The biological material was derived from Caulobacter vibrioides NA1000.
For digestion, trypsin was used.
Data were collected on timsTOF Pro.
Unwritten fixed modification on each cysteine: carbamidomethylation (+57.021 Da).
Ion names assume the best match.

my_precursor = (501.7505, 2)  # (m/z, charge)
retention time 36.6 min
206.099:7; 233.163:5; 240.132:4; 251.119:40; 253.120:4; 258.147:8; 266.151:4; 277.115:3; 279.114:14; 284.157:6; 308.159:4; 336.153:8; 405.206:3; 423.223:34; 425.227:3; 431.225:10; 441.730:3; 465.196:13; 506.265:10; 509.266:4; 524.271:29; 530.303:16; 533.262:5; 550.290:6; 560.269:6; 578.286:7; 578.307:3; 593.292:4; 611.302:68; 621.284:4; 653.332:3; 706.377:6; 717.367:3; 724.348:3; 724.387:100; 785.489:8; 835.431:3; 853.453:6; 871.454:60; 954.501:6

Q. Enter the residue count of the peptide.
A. 8 residues in total.

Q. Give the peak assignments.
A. y3 at 423.223, y4 at 524.271, y5 at 611.302, y6 at 724.387, y7 at 871.454, b2 at 279.114, y2-H2O at 258.147, y4-H2O at 506.265, y5-H2O at 593.292, y6-H2O at 706.377, a2 at 251.119, internal-STF at 336.153, internal-STFE at 465.196

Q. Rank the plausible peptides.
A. MFLSTFEK
P(correct): 99%
Next best: none

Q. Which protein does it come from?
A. Transcriptional regulator MraZ (mraZ, B8H0A3), residues 1 to 8.

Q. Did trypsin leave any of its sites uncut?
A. Missed cleavages: none.

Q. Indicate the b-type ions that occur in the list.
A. b2.

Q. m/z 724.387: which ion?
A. The peak at m/z 724.387 is the ion y6, which here means the last 6 residues (LSTFEK), charge 1+.